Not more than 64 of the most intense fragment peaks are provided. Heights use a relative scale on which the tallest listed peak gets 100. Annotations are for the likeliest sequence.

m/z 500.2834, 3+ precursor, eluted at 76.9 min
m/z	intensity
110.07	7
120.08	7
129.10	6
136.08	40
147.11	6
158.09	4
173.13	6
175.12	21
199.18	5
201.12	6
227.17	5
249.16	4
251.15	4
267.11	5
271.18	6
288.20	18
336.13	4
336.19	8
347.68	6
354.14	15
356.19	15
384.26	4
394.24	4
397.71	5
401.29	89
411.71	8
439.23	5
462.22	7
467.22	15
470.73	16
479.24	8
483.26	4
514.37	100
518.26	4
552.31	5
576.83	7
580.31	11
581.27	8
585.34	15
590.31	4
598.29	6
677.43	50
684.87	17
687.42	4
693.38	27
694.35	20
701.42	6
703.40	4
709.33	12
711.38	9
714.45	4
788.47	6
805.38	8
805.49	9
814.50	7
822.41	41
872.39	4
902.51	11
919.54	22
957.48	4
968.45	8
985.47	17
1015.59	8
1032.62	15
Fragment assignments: 175.12 [y1], 288.20 [y2], 401.29 [y3], 514.37 [y4], 677.43 [y5], 805.49 [y6], 919.54 [y7], 1032.62 [y8], 585.34 [y9++], 693.38 [y11++], 201.12 [b2], 467.22 [b4], 580.31 [b5], 694.35 [b6], 347.68 [b6++], 822.41 [b7], 411.71 [b7++], 985.47 [b8], 158.09 [y1-NH3], 271.18 [y2-NH3], 384.26 [y3-NH3], 788.47 [y6-NH3], 902.51 [y7-NH3], 1015.59 [y8-NH3], 576.83 [y9-NH3++], 684.87 [y11-NH3++], 805.38 [b7-NH3], 968.45 [b8-NH3], 173.13 [a2], 439.23 [a4], 552.31 [a5], 957.48 [a8], 199.18 [internal IL-CO], 227.17 [internal IL], 251.15 [internal HL], 267.11 [internal EH], 336.13 [internal SEH-H2O], 354.14 [internal SEH], 356.19 [internal LNQ], 110.07 [imm H], 136.08 [imm Y]
Candidate peptides: {"LSEHLNQYILLR": "medium, 75%"}
Measured neutral mass: 1497.828 Da

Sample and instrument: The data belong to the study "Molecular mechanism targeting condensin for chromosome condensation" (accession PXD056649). Species sampled: Saccharomyces cerevisiae. The sample: material: recombinant Sgo1 (350-590) with Ycg1 (6-932, delta 499-555)-Brn1 (384-529); treatment: BS3 crosslinking; extract: gel band, trypsin digest. Enzyme: trypsin. The data come from Orbitrap Fusion Lumos.